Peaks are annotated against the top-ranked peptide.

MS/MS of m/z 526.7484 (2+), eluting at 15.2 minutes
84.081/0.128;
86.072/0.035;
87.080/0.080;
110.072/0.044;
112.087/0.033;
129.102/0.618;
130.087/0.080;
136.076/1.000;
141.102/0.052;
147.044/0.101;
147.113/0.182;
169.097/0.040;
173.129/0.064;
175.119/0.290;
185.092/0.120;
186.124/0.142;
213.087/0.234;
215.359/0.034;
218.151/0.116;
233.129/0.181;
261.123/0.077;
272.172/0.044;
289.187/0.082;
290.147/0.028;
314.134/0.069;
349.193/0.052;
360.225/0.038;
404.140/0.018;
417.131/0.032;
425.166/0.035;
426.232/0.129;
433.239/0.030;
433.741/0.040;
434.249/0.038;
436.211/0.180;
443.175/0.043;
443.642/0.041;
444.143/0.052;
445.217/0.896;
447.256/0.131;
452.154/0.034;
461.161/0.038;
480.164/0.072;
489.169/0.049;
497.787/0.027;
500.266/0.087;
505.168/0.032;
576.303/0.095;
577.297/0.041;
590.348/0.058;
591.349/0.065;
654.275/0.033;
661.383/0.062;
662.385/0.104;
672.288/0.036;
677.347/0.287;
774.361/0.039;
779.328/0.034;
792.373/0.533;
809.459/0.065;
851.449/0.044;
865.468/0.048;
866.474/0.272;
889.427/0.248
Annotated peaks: Imm-Y at 136.076, y9^2+ at 445.217, y1-H2O at 129.102, y8 at 792.373, y7 at 677.347, y9 at 889.427, internal PD at 213.087, y1 at 147.113, a2 at 233.129, y9-H2O^2+ at 436.211, y5 at 447.256, Imm-K-NH3 at 84.081, internal PD-CO at 185.092, y2 at 218.151, y6 at 576.303, y3 at 289.187, y1-NH3 at 130.087, b2 at 261.123, internal PDT at 314.134, internal PDTE at 443.175, y8-H2O at 774.361, y4 at 360.225
Assignment: YPDTESAAAK - 99%
PTMs: none | Mass error: +0.0 ppm | Explained intensity: 67% | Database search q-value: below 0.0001 | Observed mass: 1051.482 Da | Order not fixed by the main ion series: none

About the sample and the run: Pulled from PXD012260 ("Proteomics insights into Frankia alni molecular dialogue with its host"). This one is from Frankia alni ACN14a. The sample: strain: ACN14a. Digestion enzyme: trypsin. The mass spectrometer was Q Exactive.